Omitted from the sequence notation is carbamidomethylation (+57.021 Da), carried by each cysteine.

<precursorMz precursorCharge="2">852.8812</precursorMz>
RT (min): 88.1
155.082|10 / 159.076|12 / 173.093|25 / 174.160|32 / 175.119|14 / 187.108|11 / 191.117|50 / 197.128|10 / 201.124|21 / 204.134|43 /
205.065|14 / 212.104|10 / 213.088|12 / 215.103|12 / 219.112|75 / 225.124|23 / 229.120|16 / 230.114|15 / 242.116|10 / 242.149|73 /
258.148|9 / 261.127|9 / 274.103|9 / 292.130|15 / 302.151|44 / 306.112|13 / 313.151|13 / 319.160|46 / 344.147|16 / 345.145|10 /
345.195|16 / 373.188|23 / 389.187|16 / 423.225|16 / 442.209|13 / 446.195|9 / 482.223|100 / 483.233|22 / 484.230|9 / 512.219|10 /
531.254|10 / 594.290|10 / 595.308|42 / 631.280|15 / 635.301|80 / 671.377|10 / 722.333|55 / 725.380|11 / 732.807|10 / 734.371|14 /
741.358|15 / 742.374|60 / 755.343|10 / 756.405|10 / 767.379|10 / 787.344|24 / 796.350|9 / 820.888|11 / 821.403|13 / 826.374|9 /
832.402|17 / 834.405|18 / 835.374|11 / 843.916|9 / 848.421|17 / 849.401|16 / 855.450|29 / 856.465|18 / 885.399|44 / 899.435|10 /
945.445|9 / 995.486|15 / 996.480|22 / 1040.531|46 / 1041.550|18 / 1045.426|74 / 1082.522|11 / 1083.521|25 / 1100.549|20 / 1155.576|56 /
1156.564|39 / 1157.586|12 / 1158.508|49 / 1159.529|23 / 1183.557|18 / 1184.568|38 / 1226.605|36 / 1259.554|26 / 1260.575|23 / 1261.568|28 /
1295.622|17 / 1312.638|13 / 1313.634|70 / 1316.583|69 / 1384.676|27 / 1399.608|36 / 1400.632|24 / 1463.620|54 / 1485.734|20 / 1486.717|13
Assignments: 225.124 is b2-NH3+, 242.149 is b2+, 258.148 is y2-H2O+, 306.112 is internal-M[+15.9949]GT, 389.187 is b3+, 423.225 is y3+, 635.301 is y5+, 722.333 is y6+, 787.344 is y13-H2O++, 796.350 is y13++, 820.888 is p-CH4SO++, 885.399 is y7+, 1045.426 is y8+, 1158.508 is y9+, 1259.554 is y10+, 1316.583 is y11+, 1463.620 is y12+
Shortlist:
* IQM[+15.9949]GTLCYSPDFEK - secure
Precursor error: -3.3 ppm
Intensity explained: 26%
Bonds covered: 10 of 13
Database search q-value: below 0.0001
Residues the ladder does not order: P10-D11, F12-K14
Probable co-eluting peptide: FATASADGQIFIYDGK (2+, m/z 852.41): 204.134 is y2+, 219.112 is b2+, 319.160 is y3+, 482.223 is y4+, 595.308 is y5+, 742.374 is y6+, 1226.605 is y11+, 1313.634 is y12+, 1384.676 is y13+

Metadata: The sample derives from Cricetulus griseus. Sample details: strain: CHO-K1 (monoclonal antibody producing); material: cells; medium: SFM-II; treatment: temperature shift to 31 °C. Protease: trypsin. Instrument: Orbitrap Eclipse, HCD.